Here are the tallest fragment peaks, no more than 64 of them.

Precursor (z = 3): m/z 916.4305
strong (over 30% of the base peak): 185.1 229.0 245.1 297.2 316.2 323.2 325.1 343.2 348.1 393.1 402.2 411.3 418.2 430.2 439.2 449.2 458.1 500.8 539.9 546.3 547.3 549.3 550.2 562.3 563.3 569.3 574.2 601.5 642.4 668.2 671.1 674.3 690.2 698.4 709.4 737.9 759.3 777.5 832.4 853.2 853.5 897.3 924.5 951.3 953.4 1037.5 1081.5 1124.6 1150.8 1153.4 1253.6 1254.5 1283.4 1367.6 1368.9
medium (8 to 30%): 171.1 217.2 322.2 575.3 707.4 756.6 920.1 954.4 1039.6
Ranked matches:
1. MIALC[Carbamidomethyl]TTC[Carbamidomethyl]MAEVIGDDLGSFITNSK, confident, 99%
Modifications: carbamidomethylation on C5 and carbamidomethylation on C8 | Precursor mass error: +0.4 ppm | Explained intensity: 26% | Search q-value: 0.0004 | Measured neutral mass: 2746.270 Da | Order taken from the database: M1-I2, L4-T6, T7-C8, M9-A10, E11-I13, G14-D15, D16-L17, G18-S19, N23-K25
Matched peaks:
- a2 or y2-NH3, 217.2
- b2, 245.1
- b3, 316.2
- y3, 348.1
- y4, 449.2
- y5, 562.3
- y5 13C, 563.3
- b6, 690.2
- y6, 709.4
- y8, 853.5
- b8, 951.3
- y10, 1081.5
- b10, 1153.4
- y12, 1253.6

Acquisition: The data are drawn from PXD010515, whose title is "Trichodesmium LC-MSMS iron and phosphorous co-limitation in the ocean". Derived from Trichodesmium erythraeum IMS101. Sample details: strain: IMS101. The digestion used trypsin. Mass spectrometer used: Orbitrap Fusion. Low-resolution MS/MS; allow 0.5 m/z on fragment masses.